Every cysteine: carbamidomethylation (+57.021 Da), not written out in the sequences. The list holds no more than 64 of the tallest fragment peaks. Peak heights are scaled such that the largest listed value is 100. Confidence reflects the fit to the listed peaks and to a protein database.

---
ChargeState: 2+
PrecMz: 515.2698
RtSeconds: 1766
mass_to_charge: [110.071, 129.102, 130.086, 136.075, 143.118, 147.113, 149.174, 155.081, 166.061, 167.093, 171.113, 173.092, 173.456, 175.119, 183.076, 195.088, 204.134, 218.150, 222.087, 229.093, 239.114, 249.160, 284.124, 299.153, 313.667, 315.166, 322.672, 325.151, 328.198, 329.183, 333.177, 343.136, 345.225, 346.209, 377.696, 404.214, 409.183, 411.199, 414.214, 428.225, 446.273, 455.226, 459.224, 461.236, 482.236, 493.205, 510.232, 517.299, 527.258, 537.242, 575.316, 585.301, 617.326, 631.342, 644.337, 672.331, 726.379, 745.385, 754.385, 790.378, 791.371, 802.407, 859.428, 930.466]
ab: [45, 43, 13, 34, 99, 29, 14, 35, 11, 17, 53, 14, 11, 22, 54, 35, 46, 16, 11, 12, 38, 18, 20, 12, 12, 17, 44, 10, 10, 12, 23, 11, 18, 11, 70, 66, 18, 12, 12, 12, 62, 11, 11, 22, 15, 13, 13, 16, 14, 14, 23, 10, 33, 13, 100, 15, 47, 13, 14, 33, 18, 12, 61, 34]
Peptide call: VAGGNNIAEGK
Chance of being right: 0.99
Other possibilities: none in contention
Mass error: -0.0 ppm
Matched intensity: 33%
Bonds covered: 10 of 10
Taxon: Fusobacterium nucleatum
Observed mass: 1028.525 Da
Order not shown by the fragments: none
Assigned peaks:
m/z 129.102: y1-H2O
m/z 130.086: y1-NH3
m/z 143.118: a2
m/z 147.113: y1
m/z 171.113: b2
m/z 204.134: y2
m/z 229.093: int(GGN)
m/z 315.166: y3-H2O
m/z 333.177: y3
m/z 343.136: int(GGNN)
m/z 404.214: y4
m/z 517.299: y5
m/z 631.342: y6
m/z 745.385: y7
m/z 802.407: y8
m/z 859.428: y9
m/z 930.466: y10

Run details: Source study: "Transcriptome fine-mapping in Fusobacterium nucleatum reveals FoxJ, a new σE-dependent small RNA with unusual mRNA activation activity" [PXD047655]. The sample derives from Fusobacterium nucleatum subsp. nucleatum ATCC 23726. Recorded for this sample: strain: ATCC 23726; material: cells; genome: NZ_CP028109.1. Digested with trypsin. Acquisition: HCD on Orbitrap Fusion.